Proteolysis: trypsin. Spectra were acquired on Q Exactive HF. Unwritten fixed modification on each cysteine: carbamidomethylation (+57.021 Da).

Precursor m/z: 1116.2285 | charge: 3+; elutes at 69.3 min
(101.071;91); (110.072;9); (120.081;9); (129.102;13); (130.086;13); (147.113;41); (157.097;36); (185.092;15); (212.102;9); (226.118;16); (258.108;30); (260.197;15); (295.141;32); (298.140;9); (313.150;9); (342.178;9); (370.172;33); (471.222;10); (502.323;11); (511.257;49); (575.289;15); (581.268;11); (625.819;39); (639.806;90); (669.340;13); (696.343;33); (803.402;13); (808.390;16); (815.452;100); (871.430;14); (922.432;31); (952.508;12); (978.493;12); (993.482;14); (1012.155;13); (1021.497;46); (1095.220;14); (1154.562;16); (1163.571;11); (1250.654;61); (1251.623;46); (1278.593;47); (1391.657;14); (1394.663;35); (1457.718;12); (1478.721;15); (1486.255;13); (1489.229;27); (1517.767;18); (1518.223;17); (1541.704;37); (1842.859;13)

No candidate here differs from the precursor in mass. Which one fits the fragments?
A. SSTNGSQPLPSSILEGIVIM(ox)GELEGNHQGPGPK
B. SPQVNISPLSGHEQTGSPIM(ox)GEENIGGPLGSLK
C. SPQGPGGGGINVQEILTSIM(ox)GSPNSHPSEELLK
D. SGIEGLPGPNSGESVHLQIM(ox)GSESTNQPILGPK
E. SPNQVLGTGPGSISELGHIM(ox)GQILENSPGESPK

Candidate C.

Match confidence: 90%
Next best: PSQGPGGGGINVQEILTSIM(ox)GSPNSHPSEELLK, 5%
Marked peaks for the first candidate: 147.113 (y1) | 260.197 (y2) | 502.323 (y4) | 815.452 (y7) | 952.508 (y8) | 1250.654 (y11) | 625.819 (y11++) | 669.340 (y12++) | 1541.704 (y14) | 871.430 (y16++) | 1842.859 (y17) | 978.493 (y18++) | 1163.571 (y21++) | 1489.229 (y29++) | 1517.767 (y30++) | 185.092 (b2) | 313.150 (b3) | 370.172 (b4) | 581.268 (b7) | 808.390 (b10) | 922.432 (b11) | 1021.497 (b12) | 1278.593 (b14) | 129.102 (y1-H2O) | 130.086 (y1-NH3) | 1154.562 (y21-H2O++) | 295.141 (b3-H2O) | 157.097 (a2) | 342.178 (a4) | 212.102 (internal-PN) | 226.118 (internal-PQ) | 258.108 (internal-QE) | 471.222 (internal-NVQE) | 101.071 (imm. Q) | 110.072 (imm. H)